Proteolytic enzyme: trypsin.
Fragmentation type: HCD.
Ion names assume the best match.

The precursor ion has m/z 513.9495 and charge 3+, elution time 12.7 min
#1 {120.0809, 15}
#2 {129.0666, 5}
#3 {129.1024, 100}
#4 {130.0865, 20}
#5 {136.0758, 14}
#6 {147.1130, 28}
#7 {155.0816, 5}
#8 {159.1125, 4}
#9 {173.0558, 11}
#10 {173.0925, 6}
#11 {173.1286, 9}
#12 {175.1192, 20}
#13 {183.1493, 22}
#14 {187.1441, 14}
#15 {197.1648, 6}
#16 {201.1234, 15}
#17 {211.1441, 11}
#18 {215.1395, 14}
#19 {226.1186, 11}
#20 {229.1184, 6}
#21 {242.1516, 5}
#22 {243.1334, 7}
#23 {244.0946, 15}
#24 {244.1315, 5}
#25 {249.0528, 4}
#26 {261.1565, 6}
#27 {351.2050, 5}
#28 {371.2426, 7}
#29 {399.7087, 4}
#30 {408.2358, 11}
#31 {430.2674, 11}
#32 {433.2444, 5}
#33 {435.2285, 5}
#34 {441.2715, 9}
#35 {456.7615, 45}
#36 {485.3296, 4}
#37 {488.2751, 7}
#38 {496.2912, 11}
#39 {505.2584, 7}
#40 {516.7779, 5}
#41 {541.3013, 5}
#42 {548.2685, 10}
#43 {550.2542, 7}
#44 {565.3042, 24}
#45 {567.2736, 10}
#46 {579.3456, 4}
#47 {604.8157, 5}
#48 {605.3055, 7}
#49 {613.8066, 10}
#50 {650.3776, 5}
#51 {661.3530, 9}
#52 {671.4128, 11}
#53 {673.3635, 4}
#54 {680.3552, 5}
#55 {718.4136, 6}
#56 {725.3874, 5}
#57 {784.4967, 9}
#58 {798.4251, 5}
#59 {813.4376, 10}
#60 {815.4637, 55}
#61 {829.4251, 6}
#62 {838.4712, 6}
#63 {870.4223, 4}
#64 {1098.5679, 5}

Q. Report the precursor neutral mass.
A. In daltons, 1538.827, from (m/z − 1.00728) × 3.

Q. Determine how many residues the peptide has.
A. 14 residues.

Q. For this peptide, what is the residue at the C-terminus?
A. R = arginine.

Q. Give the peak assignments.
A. 175.1192 = y1 +R | 371.2426 = y3 +PV | 579.3456 = y5 +AH | 650.3776 = y6 +A | 813.4376 = y7 +Y | 1098.5679 = y10 +DGI | 613.8066 = y11^2 +Q | 201.1234 = b2 +VT | 604.8157 = y11-18^2 | 605.3055 = y11-17^2 | 661.3530 = y12-18^2 | 173.1286 = a2 | 136.0758 = imm Y

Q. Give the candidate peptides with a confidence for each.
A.
1) VTIQDGIYAAHPVR [0.99]

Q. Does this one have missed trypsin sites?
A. No missed sites.

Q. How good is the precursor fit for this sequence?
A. From the calculated m/z, 513.9475, an error of +4.0 ppm follows.